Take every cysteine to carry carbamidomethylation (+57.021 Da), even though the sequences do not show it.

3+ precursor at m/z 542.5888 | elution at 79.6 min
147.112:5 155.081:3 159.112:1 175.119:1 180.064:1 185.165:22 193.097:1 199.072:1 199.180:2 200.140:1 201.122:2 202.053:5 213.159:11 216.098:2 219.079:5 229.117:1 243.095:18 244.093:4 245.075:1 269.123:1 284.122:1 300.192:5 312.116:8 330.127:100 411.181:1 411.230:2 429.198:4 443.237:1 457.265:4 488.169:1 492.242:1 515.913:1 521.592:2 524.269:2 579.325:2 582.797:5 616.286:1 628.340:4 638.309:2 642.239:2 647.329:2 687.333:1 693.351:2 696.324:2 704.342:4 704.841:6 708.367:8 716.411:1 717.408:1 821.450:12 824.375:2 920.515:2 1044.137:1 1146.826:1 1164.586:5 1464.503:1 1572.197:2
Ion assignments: 147.112 (y1), 579.325 (y4), 708.367 (y5), 821.450 (y6), 411.230 (y6++), 920.515 (y7), 1164.586 (y9), 582.797 (y9++), 704.342 (y11++), 219.079 (b2), 638.309 (y10-H2O++), 155.081 (b2-CH4SO), 269.123 (b3-CH4SO), 642.239 (b6-CH4SO), 704.841 (y11++ isotope)
Interpretation: AM(ox)NEDEVIERFEK
Confidence: 0.99
Modifications: oxidation on M2 | Monoisotopic mass: 1624.7403 Da | Explained intensity: 21% | Cleavages seen: 7 of 12 | Protein match: DUF4375 domain-containing protein (B9G79_10655, A0A1Z3N945) | Location: 78-90 | Neutral mass: 1624.745 Da | Order not fixed by the main ion series: A1-M2, N3-E4, D5-E6, R10-E12

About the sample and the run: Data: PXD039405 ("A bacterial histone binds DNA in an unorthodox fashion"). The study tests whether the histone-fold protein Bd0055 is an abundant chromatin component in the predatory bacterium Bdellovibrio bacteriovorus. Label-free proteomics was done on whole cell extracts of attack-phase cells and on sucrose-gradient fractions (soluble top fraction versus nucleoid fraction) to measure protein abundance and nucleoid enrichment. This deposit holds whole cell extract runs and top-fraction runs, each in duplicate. Sample conditions: organism: Bdellovibrio bacteriovorus; material: cells; extract: whole cell extract; method: Q Exactive, HCD, 120 min gradient. Enzyme used for proteolysis: trypsin. These are HCD spectra.